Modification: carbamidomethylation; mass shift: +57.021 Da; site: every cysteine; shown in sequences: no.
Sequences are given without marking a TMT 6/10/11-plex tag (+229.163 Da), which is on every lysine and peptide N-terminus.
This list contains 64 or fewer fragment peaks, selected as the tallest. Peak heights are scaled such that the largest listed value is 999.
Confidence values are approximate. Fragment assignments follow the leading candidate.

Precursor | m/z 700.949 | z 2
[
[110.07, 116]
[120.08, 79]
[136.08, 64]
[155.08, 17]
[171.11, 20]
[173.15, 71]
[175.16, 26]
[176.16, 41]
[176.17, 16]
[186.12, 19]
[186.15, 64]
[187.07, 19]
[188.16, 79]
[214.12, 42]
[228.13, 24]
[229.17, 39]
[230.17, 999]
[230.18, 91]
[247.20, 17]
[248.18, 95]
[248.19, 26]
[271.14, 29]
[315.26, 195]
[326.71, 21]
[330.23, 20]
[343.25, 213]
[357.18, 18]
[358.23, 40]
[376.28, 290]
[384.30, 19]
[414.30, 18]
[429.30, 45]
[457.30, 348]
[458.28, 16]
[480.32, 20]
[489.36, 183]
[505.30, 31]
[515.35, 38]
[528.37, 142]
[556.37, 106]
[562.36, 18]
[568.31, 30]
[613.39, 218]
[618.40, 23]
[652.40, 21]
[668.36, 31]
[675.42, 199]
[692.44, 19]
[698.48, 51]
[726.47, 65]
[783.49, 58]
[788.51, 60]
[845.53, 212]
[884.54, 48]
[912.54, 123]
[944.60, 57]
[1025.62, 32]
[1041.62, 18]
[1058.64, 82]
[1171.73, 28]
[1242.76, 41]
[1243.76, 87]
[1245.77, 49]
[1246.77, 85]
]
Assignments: 376.28 -> y1+ +K | 489.36 -> y2+ +I | 618.40 -> y3+ +E | 675.42 -> y4+ +G | 788.51 -> y5+ +I | 845.53 -> y6+ +G | 944.60 -> y7+ +V | 1058.64 -> y8+ +N | 343.25 -> b1+ +I | 457.30 -> b2+ +N | 556.37 -> b3+ +V | 613.39 -> b4+ +G | 726.47 -> b5+ +I | 783.49 -> b6+ +G | 912.54 -> b7+ +E | 1025.62 -> b8+ +I | 1041.62 -> y8-NH3+ | 315.26 -> a1+ | 429.30 -> a2+ | 528.37 -> a3+ | 698.48 -> a5+ | 884.54 -> a7+ | 692.44 -> prec-NH3++ | 171.11 -> internal GI | 186.12 -> internal NV-CO | 187.07 -> internal GE | 214.12 -> internal NV | 228.13 -> internal GIG | 271.14 -> internal NVG | 357.18 -> internal GIGE | 230.17 -> tag ion
Rank 1: INVGIGEIK, probability 99%
Monoisotopic mass: 1399.8804 Da; Bond coverage: 8 of 8; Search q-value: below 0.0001; From protein: Protein wntless homolog (WLS, Q5T9L3); Residues: 209-217; Taxon: Homo sapiens; Residues whose order the peaks leave open: none

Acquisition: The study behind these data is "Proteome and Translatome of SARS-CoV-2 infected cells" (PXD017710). The analysed material came from Homo sapiens. The sample: run type: fraction series; material: cells; fraction: 6. The protease used was trypsin. The mass spectrometer used was Q Exactive HF, with HCD as the fragmentation method.